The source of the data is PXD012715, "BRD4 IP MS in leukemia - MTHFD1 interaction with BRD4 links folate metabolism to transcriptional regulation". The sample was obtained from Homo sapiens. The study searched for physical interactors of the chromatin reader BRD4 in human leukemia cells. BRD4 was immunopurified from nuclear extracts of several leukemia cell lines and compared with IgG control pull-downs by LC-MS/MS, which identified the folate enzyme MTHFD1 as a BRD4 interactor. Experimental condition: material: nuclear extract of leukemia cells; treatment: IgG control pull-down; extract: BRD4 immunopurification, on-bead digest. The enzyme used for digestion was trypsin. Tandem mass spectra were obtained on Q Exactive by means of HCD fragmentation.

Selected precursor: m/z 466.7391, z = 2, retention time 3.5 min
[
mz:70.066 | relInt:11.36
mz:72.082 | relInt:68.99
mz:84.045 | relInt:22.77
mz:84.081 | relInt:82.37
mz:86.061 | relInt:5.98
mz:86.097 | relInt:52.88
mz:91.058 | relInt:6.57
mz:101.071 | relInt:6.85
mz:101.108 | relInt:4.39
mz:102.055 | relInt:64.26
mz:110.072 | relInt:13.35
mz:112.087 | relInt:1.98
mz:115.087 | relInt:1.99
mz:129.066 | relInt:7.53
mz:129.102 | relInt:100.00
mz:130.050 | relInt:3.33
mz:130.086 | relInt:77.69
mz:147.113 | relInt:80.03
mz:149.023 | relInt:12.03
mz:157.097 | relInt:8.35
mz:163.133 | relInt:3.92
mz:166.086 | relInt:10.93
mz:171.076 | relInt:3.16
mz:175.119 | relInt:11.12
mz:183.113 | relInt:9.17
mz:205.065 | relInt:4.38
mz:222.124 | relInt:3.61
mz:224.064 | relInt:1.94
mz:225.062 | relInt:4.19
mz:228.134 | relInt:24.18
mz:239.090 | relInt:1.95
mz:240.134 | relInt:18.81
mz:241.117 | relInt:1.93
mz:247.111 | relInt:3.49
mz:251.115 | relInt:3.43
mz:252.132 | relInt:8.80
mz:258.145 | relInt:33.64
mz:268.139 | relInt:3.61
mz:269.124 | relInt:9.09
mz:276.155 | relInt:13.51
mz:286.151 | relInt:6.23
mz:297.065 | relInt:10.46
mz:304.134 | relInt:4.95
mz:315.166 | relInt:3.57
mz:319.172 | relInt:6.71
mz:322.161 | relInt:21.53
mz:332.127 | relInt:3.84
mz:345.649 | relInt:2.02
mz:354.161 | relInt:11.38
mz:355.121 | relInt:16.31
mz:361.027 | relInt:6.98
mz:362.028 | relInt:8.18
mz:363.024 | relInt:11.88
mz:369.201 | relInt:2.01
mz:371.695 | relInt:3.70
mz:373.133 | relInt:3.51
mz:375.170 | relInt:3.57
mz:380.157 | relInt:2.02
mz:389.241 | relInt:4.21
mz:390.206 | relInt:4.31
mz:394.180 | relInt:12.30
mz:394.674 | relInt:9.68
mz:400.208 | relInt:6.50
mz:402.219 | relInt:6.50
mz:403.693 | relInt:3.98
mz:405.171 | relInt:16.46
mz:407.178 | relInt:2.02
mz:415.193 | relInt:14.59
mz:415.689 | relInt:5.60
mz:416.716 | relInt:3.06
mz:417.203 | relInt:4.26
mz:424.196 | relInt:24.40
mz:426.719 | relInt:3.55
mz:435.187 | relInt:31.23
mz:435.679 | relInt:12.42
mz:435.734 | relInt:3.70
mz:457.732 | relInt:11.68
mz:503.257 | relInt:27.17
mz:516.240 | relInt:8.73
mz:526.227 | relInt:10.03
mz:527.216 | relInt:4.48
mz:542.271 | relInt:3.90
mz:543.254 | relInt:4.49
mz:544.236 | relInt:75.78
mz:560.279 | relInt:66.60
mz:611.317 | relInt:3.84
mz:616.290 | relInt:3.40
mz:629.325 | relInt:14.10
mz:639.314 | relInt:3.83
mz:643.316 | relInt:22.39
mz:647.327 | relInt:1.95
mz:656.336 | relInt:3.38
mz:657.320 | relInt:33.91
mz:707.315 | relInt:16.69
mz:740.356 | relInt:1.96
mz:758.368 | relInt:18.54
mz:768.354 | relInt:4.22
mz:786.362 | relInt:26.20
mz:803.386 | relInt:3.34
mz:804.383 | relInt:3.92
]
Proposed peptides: {"EREEIEK": "75%", "ERQ[Deamidated]ELEK": "10%", "none of these": "15%"}
Peaks accounted for, taking the likeliest candidate: 84.045 is imm(E-H2O), 84.081 is imm(K-NH3), 86.097 is imm(L/I), 101.108 is imm(K), 102.055 is a1, 112.087 is imm(R-NH3), 129.102 is y1-H2O, 130.086 is y1-NH3, 147.113 is y1, 258.145 is y2-H2O, 268.139 is b2-H2O, 269.124 is b2-NH3, 276.155 is y2, 286.151 is b2, 389.241 is y3, 402.219 is y6++, 415.193 is b3, 457.732 is prec-H2O++, 516.240 is a4, 526.227 is b4-H2O, 527.216 is b4-NH3, 544.236 is b4, 629.325 is a5, 639.314 is b5-H2O, 647.327 is y5, 657.320 is b5, 758.368 is a6, 768.354 is b6-H2O, 786.362 is b6